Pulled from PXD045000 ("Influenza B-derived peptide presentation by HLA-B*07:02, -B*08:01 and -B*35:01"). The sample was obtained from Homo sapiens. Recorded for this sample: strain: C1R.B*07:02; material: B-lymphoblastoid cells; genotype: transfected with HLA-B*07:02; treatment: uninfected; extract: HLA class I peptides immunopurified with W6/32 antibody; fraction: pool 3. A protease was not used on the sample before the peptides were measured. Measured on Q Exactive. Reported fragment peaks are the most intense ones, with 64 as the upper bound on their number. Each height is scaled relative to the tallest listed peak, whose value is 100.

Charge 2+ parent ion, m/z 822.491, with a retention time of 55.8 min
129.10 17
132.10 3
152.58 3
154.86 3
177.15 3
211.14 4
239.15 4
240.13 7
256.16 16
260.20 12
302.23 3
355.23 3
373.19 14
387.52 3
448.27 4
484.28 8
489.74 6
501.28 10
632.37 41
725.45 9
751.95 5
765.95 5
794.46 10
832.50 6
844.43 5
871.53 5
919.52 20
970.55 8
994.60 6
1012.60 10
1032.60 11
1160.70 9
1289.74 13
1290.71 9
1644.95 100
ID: AAIVEKLSSLPFQKI (99%)
Mods: none
Cleavages seen: 9 of 14
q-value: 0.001
Protein match: Nuclear transport factor 2 (NUTF2, P61970)
Position in protein: 50-64
Residues the ladder does not order: A1-I3, S9-L10, P11-Q13
Assigned peaks:
  132.10 y1+
  211.14 internal-LP
  256.16 b3+
  260.20 y2+
  355.23 b4+
  373.19 internal-PFQ
  484.28 b5+
  501.28 internal-PFQK
  632.37 y5+
  725.45 b7+
  794.46 b8-H2O+
  832.50 y7+
  919.52 y8+
  994.60 b10-H2O+
  1012.60 b10+
  1032.60 y9+
  1160.70 y10+
  1289.74 y11+